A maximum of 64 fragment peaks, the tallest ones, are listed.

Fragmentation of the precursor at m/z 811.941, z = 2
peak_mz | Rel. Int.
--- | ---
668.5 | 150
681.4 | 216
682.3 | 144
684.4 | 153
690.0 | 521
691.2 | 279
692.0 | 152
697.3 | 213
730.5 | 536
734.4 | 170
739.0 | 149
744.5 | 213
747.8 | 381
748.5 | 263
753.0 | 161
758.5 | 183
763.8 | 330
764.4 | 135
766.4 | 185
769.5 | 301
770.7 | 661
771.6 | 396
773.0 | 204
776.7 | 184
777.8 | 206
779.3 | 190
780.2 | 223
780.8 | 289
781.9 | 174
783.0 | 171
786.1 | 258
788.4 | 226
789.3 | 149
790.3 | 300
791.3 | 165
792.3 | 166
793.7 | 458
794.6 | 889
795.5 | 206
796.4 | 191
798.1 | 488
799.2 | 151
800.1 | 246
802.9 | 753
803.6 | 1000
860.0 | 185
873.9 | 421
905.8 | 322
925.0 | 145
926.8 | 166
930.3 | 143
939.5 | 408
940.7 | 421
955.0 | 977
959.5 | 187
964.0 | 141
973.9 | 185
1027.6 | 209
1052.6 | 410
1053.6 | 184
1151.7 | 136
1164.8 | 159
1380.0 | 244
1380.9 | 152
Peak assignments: 697.3 (y6) | 939.5 (y8 +NQ) | 1052.6 (y9 +I) | 1151.7 (y10 +V) | 747.8 (y13^2 +LTE) | 684.4 (b6) | 1027.6 (b9 +NQT) | 1164.8 (b10 +H) | 1380.0 (b12 +TN) | 802.9 (precursor-H2O^2) | 1053.6 (y9 isotope) | 1380.9 (b12 isotope)
Candidate sequences:
#1 KLTEVINQTHTNPK: 99%
Modifications: none
Molecular formula: C70H119N21O23
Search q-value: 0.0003
Protein's organism: Chlamydomonas reinhardtii
Observed mass: 1621.867 Da

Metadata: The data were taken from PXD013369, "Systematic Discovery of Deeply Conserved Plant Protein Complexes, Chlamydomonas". Organism(s): Chlamydomonas reinhardtii. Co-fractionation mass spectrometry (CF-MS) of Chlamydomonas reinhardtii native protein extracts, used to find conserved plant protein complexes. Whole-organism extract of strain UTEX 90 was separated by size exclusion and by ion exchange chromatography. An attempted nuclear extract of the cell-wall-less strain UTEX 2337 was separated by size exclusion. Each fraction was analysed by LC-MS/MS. Recorded for this sample: run type: fraction series; strain: UTEX 2337 (cell wall-less); material: whole cells; extract: nuclear extract (CelLytic PN kit); method: size exclusion fractionation (BioSep-SEC-s4000), Orbitrap Fusion; fraction: 34. Proteolysis was carried out with trypsin. Fragment tolerance: 0.5 m/z.